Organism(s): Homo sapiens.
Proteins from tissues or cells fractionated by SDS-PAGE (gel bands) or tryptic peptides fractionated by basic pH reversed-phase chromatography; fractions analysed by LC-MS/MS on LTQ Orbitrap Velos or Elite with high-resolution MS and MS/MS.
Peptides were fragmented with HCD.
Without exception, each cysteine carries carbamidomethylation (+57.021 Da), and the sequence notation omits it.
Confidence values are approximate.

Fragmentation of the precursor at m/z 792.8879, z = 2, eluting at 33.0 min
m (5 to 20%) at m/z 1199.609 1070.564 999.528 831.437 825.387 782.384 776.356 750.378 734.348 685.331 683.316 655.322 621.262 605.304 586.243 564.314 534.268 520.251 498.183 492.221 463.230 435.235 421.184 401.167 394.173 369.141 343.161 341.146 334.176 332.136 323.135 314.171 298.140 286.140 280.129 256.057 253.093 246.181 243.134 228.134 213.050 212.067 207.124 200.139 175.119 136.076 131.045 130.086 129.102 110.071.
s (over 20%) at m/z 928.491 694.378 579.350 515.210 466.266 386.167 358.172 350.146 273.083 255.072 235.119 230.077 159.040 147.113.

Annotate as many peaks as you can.
b2 = 273.083 | b3 = 386.167 | y8 = 928.491 | int. PHD = 350.146 | y1 = 147.113 | a3 = 358.172 | b1 = 159.040 | b4 = 515.210 | y5 = 579.350 | int. PH = 235.119 | b2-18 = 255.072 | y4 = 466.266 | y6 = 694.378 | int. PHDIGY = 683.316 | y1-18 = 129.102 | immonium Y = 136.076 | y1-17 = 130.086 | b2-17 = 256.057 | y2 = 246.181 | int. PHDIG = 520.251 | int. NL-28 = 200.139 | y7 = 831.437 | int. PHDI = 463.230 | b4-17 = 498.183 | int. LE = 243.134 | y10 = 1070.564 | a1 = 131.045 | immonium H = 110.071 | y9 = 999.528 | int. NL = 228.134 | int. HD = 253.093 | int. PH-28 = 207.124 | b3-17 = 369.141 | int. APHD = 421.184 | y11 = 1199.609 | int. LEA = 314.171 | int. IGY = 334.176 | int. DIG = 286.140 | b5 = 586.243

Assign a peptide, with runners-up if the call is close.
{"(+43.01)-DNLEAAPHDIGYVK": "confident"}

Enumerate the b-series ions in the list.
b1, b2, b3, b4 and b5.